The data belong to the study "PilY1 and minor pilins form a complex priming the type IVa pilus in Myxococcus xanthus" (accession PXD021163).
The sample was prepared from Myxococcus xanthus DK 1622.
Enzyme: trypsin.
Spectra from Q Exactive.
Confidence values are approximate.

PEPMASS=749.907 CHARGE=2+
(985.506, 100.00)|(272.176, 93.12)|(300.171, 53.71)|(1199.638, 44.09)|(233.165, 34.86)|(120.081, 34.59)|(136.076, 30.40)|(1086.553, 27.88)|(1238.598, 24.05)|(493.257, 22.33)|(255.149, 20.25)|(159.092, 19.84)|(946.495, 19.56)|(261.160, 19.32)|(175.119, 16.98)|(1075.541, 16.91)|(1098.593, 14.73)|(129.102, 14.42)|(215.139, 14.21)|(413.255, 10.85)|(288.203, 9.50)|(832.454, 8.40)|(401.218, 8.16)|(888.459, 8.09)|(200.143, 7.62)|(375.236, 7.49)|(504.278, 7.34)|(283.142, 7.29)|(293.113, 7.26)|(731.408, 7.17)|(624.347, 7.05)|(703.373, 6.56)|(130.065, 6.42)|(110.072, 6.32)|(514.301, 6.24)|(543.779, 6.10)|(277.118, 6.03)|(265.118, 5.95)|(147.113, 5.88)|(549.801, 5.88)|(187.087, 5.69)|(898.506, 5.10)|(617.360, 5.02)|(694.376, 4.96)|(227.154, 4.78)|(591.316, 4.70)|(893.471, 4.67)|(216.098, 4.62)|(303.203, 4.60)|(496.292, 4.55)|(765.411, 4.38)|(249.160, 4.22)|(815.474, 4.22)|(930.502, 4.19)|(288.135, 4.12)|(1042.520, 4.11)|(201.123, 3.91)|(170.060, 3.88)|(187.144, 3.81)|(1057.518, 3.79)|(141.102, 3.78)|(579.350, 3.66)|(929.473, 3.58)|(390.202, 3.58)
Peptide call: WILTPGQSAQEIR
Confidence: almost certain, 99%
Chemical formula: C67H107N19O20 | Calculated monoisotopic mass: 1497.7940 Da | Explained intensity: 53% | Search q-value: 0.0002 | From protein: VWFA domain-containing protein (MXAN_7188, Q1CWC2) | Protein positions: 253-265 | Taxon: Myxococcus xanthus | Neutral mass: 1497.799 Da
Interpreted peaks:
159.092 → W immonium
175.119 → y1
187.144 → LT-CO internal
215.139 → LT internal
216.098 → QS internal
272.176 → a2
283.142 → PGQ internal
288.203 → y2
300.171 → b2
413.255 → b3
493.257 → y9++
496.292 → b4-H2O
514.301 → b4
543.779 → y10++
591.316 → y11-H2O++
703.373 → y6
888.459 → y8
985.506 → y9
1086.553 → y10
1199.638 → y11
Further peaks fit a co-eluting peptide: FLYENTNLESIR, 2+, precursor 749.88. Ions: b2 261.160, y3 375.236, y4 504.278, y5 617.360, y6 731.408, y7 832.454, y8 946.495, y9 1075.541, y10 1238.598